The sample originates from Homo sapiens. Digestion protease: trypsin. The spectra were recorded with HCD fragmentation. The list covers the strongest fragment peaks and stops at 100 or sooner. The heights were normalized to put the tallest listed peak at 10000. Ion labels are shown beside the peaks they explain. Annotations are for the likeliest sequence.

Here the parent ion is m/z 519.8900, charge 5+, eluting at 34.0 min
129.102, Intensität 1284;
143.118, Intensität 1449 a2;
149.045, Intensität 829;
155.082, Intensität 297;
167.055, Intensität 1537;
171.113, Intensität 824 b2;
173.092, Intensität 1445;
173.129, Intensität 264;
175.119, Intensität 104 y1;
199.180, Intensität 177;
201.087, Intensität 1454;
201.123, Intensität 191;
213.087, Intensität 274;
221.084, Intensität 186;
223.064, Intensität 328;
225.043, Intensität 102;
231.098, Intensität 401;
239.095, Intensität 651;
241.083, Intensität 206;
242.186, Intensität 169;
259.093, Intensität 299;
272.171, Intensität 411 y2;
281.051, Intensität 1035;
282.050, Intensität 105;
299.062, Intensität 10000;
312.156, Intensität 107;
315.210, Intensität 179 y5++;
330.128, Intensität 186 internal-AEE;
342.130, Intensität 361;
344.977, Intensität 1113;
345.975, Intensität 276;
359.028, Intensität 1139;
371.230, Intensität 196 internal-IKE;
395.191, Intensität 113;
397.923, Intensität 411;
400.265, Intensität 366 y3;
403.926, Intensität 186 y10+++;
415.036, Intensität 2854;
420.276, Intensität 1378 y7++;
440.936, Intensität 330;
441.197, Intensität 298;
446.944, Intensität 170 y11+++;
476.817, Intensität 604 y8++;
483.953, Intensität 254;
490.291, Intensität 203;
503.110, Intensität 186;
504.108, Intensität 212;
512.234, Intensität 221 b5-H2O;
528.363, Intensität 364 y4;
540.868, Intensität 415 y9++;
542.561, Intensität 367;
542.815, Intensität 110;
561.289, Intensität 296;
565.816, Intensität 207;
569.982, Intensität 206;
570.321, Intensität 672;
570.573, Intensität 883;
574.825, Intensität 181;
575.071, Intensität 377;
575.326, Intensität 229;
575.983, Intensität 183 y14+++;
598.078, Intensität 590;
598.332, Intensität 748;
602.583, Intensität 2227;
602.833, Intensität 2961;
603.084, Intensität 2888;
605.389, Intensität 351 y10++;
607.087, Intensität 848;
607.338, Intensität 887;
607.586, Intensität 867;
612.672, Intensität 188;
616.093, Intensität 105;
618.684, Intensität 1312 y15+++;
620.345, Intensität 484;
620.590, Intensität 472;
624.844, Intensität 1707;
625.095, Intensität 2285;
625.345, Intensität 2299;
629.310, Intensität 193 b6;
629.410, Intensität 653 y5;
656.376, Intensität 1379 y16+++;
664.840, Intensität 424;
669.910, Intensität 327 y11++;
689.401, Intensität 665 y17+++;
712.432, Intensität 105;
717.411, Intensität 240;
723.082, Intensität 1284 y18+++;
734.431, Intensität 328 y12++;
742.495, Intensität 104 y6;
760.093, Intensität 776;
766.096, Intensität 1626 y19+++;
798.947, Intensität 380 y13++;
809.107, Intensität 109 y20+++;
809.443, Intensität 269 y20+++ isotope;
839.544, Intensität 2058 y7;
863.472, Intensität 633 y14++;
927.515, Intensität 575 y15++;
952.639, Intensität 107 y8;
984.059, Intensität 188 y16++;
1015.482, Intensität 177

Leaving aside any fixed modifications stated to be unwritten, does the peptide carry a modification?
None to report.

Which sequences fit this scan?
VAEETVIKEEEEEKLPLTKKPR
Assignment confidence: high
Competing matches: none

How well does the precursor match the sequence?
Error -1.2 ppm vs. calculated m/z 519.8906.

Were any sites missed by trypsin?
Missed cleavage count: 3; located after K8, K14 and K19.

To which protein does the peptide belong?
GA-binding protein subunit beta-2 (GABPB2, Q8TAK5), residues 316 to 337.

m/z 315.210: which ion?
The ion observed at m/z 315.210 is y5++. It represents the last 5 residues (TKKPR), charge 2+.